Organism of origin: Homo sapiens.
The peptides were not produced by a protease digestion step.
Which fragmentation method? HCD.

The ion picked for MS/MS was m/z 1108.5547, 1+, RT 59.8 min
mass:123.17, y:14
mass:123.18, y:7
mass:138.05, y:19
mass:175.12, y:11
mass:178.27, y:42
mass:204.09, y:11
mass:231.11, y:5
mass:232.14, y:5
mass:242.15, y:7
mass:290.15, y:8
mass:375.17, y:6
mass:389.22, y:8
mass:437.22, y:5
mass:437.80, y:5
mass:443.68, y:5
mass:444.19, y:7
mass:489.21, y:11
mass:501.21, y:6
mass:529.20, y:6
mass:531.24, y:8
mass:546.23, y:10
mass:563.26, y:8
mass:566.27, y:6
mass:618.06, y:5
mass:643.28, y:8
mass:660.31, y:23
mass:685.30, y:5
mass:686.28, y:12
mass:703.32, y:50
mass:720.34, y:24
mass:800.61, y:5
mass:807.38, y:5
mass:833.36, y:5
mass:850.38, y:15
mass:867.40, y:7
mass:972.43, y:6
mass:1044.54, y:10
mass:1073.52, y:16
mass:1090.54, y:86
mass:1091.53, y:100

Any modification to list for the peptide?
None.

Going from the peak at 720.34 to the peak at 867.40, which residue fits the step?
The gap is 147.06, which matches phenylalanine (F), residue mass 147.07.

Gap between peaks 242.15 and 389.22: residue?
Difference 147.07, in line with phenylalanine (F) (residue mass 147.07).

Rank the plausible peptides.
QLFPGYGNGR
Assignment confidence: 99%
Alternative assignments: nothing close

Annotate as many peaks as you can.
175.12 [y(1)], 232.14 [y(2)], 566.27 [y(5)], 720.34 [y(7)], 867.40 [y(8)], 242.15 [b(2)], 389.22 [b(3)], 703.32 [y(7)-NH3], 850.38 [y(8)-NH3], 1090.54 [prec-H2O], 1091.53 [prec-NH3], 375.17 [int. PGYG], 489.21 [int. PGYGN], 546.23 [int. PGYGNG]

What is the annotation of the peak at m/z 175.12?
m/z 175.12 represents y(1), namely the last residue (R), charge 1+.

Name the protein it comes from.
E3 ubiquitin-protein ligase UHRF1 (UHRF1, Q96T88), residues 784 to 793.

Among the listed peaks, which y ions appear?
y1, y2, y5, y7 and y8.

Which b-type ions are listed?
b2 and b3.